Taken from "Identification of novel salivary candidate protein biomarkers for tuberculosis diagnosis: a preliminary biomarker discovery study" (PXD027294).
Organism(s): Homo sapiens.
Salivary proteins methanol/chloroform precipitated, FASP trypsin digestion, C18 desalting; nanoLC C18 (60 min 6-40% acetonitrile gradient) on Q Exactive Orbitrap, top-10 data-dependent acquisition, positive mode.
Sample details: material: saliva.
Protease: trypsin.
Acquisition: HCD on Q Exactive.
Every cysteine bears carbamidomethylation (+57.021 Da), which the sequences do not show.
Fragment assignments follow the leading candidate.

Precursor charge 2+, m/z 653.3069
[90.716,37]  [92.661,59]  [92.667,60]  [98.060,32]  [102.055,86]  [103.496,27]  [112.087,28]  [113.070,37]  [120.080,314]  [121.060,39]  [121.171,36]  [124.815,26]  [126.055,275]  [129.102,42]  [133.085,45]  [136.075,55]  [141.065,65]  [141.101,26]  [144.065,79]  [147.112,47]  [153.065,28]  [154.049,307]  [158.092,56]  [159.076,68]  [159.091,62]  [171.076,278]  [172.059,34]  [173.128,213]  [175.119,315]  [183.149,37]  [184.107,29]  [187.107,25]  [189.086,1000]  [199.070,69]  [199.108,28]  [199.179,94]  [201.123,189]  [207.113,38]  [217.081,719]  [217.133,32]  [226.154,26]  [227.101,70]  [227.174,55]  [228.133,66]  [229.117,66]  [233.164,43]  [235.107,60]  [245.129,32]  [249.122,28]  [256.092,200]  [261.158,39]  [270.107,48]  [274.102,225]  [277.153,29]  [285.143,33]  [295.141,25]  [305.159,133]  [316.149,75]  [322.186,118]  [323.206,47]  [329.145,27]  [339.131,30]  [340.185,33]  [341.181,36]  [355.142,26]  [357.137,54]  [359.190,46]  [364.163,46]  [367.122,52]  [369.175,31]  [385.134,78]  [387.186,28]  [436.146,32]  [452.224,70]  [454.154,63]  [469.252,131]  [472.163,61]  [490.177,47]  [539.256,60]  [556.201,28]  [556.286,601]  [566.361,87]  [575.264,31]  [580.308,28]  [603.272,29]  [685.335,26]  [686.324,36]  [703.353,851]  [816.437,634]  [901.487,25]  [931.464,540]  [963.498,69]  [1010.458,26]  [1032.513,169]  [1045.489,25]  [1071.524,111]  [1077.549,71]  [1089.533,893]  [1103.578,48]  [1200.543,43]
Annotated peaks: 175.119 is y1 +R, 322.186 is y2 +F, 469.252 is y3 +F, 556.286 is y4 +S, 703.353 is y5 +F, 816.437 is y6 +L, 931.464 is y7 +D, 1032.513 is y8 +T, 1089.533 is y9 +G, 217.081 is b2 +SE, 274.102 is b3 +G, 490.177 is b5 +TD, 158.092 is y1-NH3, 305.159 is y2-NH3, 452.224 is y3-NH3, 539.256 is y4-NH3, 686.324 is y5-NH3, 1071.524 is y9-H2O, 199.070 is b2-H2O, 256.092 is b3-H2O, 357.137 is b4-H2O, 472.163 is b5-H2O, 189.086 is a2, 141.065 is int. GT-H2O, 159.076 is int. GT, 201.123 is int. DL-CO, 207.113 is int. FS-CO, 229.117 is int. DL, 233.164 is int. LF-CO, 235.107 is int. FS, 261.158 is int. LF, 295.141 is int. FF, 387.186 is int. GTDL, 102.055 is immonium E, 112.087 is immonium R-NH3, 120.080 is immonium F
Match: SEGTDLFSFFR
P(correct): 0.99
Runners-up: none
Mods: none | Calculated monoisotopic mass: 1304.6037 Da | Bonds covered: 9 of 10 | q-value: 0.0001 | From protein: Alpha-2-macroglobulin-like protein 1 (A2ML1, A8K2U0) | Location: 666-676 | Protein's organism: Homo sapiens | Neutral mass: 1304.599 Da | Cleavage: one end was not made by the enzyme